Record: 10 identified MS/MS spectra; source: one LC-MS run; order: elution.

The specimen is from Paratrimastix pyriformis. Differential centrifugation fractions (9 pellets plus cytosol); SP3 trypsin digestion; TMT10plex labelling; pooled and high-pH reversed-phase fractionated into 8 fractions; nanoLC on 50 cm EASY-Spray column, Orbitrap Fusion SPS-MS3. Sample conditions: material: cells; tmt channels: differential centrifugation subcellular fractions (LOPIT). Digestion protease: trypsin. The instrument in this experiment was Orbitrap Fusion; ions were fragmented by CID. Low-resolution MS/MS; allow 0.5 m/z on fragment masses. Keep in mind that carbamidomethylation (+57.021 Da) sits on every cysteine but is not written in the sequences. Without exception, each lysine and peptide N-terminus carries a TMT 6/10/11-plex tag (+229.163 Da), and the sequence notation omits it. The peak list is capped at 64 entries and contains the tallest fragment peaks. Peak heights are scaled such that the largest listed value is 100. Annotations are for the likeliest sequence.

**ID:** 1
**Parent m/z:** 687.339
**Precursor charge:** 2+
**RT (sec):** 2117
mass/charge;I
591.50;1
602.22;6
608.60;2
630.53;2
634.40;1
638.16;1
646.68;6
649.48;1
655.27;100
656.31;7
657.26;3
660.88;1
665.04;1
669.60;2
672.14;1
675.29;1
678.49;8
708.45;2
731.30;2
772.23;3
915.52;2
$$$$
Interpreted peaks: 772.23: y6, 602.22: b3, 731.30: b4, 678.49: precursor-H2O 2+
Possible peptides:
- EQDELAHM(+15.99)R (0.90)
Molecular formula: C53[13C]4H93N16[15N]O20S; Measured neutral mass: 1372.663 Da

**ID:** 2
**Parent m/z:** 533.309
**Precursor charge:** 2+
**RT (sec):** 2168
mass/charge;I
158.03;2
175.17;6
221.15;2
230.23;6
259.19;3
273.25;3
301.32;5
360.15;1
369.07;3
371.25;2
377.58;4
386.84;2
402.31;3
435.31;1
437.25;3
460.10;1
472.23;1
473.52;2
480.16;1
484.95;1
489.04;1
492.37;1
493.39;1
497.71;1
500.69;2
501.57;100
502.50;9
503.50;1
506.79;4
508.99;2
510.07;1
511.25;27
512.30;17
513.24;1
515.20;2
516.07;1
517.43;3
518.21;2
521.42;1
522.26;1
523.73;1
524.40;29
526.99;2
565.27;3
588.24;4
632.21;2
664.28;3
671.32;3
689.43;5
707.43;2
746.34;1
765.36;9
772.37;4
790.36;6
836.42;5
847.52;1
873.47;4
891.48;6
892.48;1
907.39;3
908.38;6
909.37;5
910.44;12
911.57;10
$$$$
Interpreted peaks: 175.17: y1, 565.27: y5, 664.28: y6, 765.36: y7, 301.32: b1, 402.31: b2, 501.57: b3, 588.24: b4, 689.43: b5, 790.36: b6, 891.48: b7, 259.19: y2-NH3, 671.32: b5-H2O, 772.37: b6-H2O, 873.47: b7-H2O, 273.25: a1, 524.40: precursor-H2O 2+, 502.50: b3 isotope, 892.48: b7 isotope
Possible peptides:
- ATVSTTTR (0.99)
Molecular formula: C41[13C]4H81N12[15N]O16; Measured neutral mass: 1064.603 Da

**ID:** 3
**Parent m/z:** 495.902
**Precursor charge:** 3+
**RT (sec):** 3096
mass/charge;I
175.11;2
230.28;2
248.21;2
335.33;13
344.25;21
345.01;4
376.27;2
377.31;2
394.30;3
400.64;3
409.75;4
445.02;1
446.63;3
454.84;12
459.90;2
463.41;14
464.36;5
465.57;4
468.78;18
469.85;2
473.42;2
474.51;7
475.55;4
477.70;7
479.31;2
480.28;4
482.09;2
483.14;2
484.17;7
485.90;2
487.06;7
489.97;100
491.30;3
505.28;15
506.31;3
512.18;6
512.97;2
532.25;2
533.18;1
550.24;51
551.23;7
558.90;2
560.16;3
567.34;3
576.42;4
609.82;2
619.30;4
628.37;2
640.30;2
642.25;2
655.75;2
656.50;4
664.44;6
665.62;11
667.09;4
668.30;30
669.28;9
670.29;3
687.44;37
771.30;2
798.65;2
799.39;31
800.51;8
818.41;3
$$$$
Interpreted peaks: 463.41: y3, 550.24: y4, 687.44: y5, 344.25: y5 2+, 818.41: y6, 409.75: y6 2+, 491.30: y7 2+, 377.31: b1, 505.28: b2, 668.30: b3, 799.39: b4, 468.78: b5 2+, 576.42: b7 2+, 656.50: b8 2+, 335.33: y2 or y5-H2O 2+, 489.97: precursor-H2O 3+, 464.36: y3 isotope, 506.31: b2 isotope, 551.23: y4 isotope, 669.28: b3 isotope, 800.51: b4 isotope
Possible peptides:
- FQYMHSQCR (0.99)
Molecular formula: C61[13C]4H97N18[15N]O17S2; Measured neutral mass: 1484.684 Da

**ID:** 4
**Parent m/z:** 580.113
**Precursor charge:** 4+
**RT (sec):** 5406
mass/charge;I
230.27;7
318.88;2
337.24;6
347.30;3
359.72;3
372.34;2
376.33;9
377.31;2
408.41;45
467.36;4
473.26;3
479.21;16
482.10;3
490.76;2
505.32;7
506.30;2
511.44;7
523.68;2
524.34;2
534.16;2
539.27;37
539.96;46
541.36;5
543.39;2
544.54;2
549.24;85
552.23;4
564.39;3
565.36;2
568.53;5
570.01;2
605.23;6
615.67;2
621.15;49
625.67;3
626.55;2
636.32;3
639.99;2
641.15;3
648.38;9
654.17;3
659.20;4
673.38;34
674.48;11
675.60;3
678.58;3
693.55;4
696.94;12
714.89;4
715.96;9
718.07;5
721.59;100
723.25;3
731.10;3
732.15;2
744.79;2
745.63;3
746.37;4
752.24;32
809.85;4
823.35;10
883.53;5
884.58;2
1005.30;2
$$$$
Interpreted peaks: 376.33: y1, 505.32: y2, 673.38: y4, 883.53: y6, 621.15: y7 2+, 678.58: y8 2+, 752.24: y9 2+, 408.41: b3 2+, 539.27: b5 2+, 718.07: b6 2+, 479.21: b6 3+, 823.35: b8 2+, 549.24: b8 3+, 648.38: b11 3+, 377.31: y1 isotope, 506.30: y2 isotope, 674.48: y4 isotope, 884.58: y6 isotope
Possible peptides:
- LKDFDKPLPAEK (0.99)
Molecular formula: C97[13C]16H185N19[15N]4O27; Measured neutral mass: 2316.423 Da

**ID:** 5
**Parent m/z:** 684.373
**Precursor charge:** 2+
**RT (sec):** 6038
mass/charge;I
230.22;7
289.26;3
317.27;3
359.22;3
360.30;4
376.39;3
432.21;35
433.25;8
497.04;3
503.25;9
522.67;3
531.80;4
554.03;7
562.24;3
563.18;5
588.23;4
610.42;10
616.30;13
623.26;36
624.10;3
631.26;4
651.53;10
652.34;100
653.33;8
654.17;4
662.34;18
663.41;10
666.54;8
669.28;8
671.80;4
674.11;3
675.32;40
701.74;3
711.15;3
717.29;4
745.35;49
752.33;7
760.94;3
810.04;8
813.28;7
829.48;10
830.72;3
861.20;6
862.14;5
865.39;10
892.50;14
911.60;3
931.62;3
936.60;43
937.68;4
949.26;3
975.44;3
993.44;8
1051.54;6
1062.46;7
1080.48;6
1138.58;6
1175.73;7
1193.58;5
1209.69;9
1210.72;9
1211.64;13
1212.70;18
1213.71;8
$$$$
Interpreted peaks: 623.26: y5, 752.33: y6, 865.39: y7, 936.60: y8, 1051.54: y9, 317.27: b1, 432.21: b2, 503.25: b3, 616.30: b4, 745.35: b5, 892.50: b6, 993.44: b7, 1080.48: b8, 1193.58: b9, 975.44: b7-H2O, 1062.46: b8-H2O, 1175.73: b9-H2O, 289.26: a1, 588.23: a4, 675.32: precursor-H2O 2+, 624.10: y5 isotope, 937.68: y8 isotope
Possible peptides:
- SDALEFTSLR (0.99)
Molecular formula: C57[13C]4H99N14[15N]O20; Measured neutral mass: 1366.731 Da

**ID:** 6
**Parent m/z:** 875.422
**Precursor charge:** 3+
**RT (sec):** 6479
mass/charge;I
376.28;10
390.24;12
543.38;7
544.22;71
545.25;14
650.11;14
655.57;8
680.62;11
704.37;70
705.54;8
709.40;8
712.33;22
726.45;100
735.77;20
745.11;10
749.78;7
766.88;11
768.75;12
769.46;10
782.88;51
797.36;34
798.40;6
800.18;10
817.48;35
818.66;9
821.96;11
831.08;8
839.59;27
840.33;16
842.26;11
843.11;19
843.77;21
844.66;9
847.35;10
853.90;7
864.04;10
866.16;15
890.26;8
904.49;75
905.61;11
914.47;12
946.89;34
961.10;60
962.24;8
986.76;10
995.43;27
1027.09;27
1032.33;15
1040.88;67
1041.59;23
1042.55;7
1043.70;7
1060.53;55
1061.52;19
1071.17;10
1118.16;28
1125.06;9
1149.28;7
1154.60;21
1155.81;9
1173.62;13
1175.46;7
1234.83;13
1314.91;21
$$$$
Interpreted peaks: 376.28: y1, 544.22: y3, 704.37: y4, 817.48: y5, 1060.53: y7, 1173.62: y8, 735.77: y10 2+, 866.16: y12 2+, 914.47: y13 2+, 1118.16: y16 2+, 390.24: b1, 650.11: b3, 797.36: b4, 1154.60: b7, 726.45: b9 2+, 782.88: b10 2+, 840.33: b11 2+, 904.49: b12 2+, 961.10: b13 2+, 1040.88: b14 2+, 1125.06: b16 2+, 831.08: b11-H2O 2+, 545.25: y3 isotope, 705.54: y4 isotope, 798.40: b4 isotope, 818.66: y5 isotope, 1061.52: y7 isotope
Possible peptides:
- CPYFPMECHINELCPAK (0.99)
Molecular formula: C110[13C]8H180N26[15N]2O31S4; Measured neutral mass: 2623.244 Da

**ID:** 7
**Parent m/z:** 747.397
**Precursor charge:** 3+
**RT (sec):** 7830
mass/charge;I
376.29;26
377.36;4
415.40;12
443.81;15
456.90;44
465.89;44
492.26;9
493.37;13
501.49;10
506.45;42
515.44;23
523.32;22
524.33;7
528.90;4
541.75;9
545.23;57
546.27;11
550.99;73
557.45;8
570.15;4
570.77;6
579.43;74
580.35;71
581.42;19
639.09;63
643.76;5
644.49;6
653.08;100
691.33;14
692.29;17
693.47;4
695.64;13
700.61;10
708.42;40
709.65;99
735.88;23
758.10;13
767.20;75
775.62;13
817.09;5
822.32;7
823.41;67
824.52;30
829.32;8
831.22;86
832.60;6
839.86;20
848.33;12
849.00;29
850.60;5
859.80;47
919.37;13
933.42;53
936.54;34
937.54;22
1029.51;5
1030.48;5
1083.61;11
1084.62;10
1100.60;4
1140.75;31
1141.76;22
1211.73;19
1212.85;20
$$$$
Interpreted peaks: 376.29: y1, 523.32: y2, 580.35: y3, 708.42: y4, 823.41: y5, 936.54: y6, 1083.61: y7, 1140.75: y8, 1211.73: y9, 848.33: y13 2+, 545.23: b3, 692.29: b4, 829.32: b5, 415.40: b5 2+, 465.89: b6 2+, 1029.51: b7, 515.44: b7 2+, 1100.60: b8, 550.99: b8 2+, 579.43: b9 2+, 653.08: b10 2+, 709.65: b11 2+, 767.20: b12 2+, 831.22: b13 2+, 859.80: b14 2+, 933.42: b15 2+, 541.75: b8-H2O 2+, 643.76: b10-H2O 2+, 758.10: b12-H2O 2+, 850.60: b14-H2O 2+, 377.36: y1 isotope, 524.33: y2 isotope, 546.27: b3 isotope, 581.42: y3 isotope, 693.47: b4 isotope, 824.52: y5 isotope, 937.54: y6 isotope, 1141.76: y8 isotope
Possible peptides:
- EADFHTVAGFLDQGFK (0.99)
Molecular formula: C98[13C]8H156N22[15N]2O29; Measured neutral mass: 2239.169 Da

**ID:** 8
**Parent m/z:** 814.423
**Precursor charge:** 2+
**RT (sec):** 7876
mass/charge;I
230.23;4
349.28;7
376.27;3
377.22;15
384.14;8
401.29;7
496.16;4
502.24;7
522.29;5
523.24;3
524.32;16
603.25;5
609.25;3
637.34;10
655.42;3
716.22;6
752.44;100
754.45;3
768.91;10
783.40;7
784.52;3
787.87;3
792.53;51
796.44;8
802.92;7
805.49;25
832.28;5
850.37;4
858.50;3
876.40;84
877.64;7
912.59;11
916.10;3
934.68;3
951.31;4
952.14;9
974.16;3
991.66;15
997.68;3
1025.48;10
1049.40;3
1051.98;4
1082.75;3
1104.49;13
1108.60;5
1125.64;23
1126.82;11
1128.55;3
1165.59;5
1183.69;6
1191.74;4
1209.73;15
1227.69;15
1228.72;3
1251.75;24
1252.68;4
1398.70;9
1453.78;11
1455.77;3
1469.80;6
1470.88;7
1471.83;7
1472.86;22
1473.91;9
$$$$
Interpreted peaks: 401.29: y3, 502.24: y4, 603.25: y5, 876.40: y7, 991.66: y8, 1104.49: y9, 1251.75: y10, 377.22: b1, 524.32: b2, 637.34: b3, 752.44: b4, 912.59: b5, 1025.48: b6, 1227.69: b8, 1453.78: b10, 384.14: y3-NH3, 858.50: y7-H2O, 1108.60: b7-H2O, 1209.73: b8-H2O, 349.28: a1, 805.49: precursor-H2O 2+, 1228.72: b8 isotope, 1252.68: y10 isotope
Possible peptides:
- FFLDCLTTPER (0.99)
Molecular formula: C71[13C]4H115N16[15N]O21S; Measured neutral mass: 1626.831 Da

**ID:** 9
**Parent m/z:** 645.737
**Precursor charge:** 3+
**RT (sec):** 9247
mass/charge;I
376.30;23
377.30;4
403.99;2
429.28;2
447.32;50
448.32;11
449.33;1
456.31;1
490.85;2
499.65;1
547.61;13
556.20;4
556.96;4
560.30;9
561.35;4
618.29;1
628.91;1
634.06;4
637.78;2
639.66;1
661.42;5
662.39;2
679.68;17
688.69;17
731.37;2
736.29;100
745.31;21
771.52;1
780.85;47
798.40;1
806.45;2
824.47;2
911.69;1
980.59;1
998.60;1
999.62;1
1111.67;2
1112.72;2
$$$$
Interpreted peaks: 376.30: y1, 447.32: y2, 560.30: y3, 661.42: y4, 824.47: y5, 998.60: b7, 1111.67: b8, 556.20: b8 2+, 688.69: b10 2+, 745.31: b11 2+, 780.85: b12 2+, 429.28: y2-H2O, 490.85: b7-H2O 2+, 547.61: b8-H2O 2+, 679.68: b10-H2O 2+, 736.29: b11-H2O 2+, 377.30: y1 isotope, 448.32: y2 isotope, 561.35: y3 isotope, 662.39: y4 isotope
Possible peptides:
- IVLQDLSLYTLAK (0.99)
Molecular formula: C85[13C]8H157N17[15N]2O24; Measured neutral mass: 1934.189 Da

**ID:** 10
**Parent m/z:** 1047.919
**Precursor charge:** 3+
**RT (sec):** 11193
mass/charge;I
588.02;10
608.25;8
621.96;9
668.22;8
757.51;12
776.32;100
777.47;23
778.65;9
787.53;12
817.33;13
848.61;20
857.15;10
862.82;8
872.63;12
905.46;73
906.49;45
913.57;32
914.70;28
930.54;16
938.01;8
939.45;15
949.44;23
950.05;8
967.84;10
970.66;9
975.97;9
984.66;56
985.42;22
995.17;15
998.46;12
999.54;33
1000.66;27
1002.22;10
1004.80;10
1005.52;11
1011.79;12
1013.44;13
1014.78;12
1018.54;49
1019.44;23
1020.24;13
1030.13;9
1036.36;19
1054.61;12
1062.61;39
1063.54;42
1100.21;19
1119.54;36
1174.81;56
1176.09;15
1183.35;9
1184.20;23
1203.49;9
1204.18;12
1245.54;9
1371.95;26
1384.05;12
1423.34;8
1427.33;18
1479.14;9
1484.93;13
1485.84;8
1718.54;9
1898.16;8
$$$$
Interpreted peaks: 608.25: y3, 776.32: y5, 905.46: y6, 1018.54: y7, 588.02: y9 2+, 1245.54: y10, 787.53: b5, 999.54: b7, 1484.93: b12, 857.15: b14 2+, 913.57: b15 2+, 949.44: b16 2+, 984.66: b17 2+, 1062.61: b19 2+, 1119.54: b20 2+, 1384.05: b25 2+, 1174.81: y9 or b21-H2O 2+, 777.47: y5 isotope, 906.49: y6 isotope, 1000.66: b7 isotope, 1019.44: y7 isotope, 1485.84: b12 isotope
Possible peptides:
- WSGLNLVTGDVINNLAAGVLEPAMTK (0.90)
Molecular formula: C135[13C]8H235N33[15N]2O41S; Measured neutral mass: 3140.735 Da